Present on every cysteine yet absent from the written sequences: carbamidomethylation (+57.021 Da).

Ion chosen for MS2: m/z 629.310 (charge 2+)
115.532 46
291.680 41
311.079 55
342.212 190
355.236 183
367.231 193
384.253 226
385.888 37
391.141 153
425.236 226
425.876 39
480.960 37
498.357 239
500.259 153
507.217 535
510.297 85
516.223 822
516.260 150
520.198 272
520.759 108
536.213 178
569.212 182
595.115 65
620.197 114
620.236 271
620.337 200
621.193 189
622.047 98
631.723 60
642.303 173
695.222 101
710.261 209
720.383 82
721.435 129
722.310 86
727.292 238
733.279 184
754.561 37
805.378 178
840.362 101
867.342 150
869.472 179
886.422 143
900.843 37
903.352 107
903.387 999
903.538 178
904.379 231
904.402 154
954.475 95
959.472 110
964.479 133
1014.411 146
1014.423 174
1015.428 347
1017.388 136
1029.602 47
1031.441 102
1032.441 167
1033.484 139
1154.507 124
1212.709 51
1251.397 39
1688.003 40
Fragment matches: {"b3": 355.236, "y8-H2O²⁺": 507.217, "y8²⁺": 516.223, "y4": 620.197, "y5": 733.279, "y7": 903.387, "y8-NH3": 1014.423, "y8": 1031.441}
Shortlist:
1. LLQGLIDDY(+79.97)K	0.90
Chemical formula: C54H89N12O20P
Bonds covered: 4 of 9
Organism: Homo sapiens

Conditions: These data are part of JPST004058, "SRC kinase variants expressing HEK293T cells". The sample under study is from Homo sapiens. The proteins were cleaved with trypsin.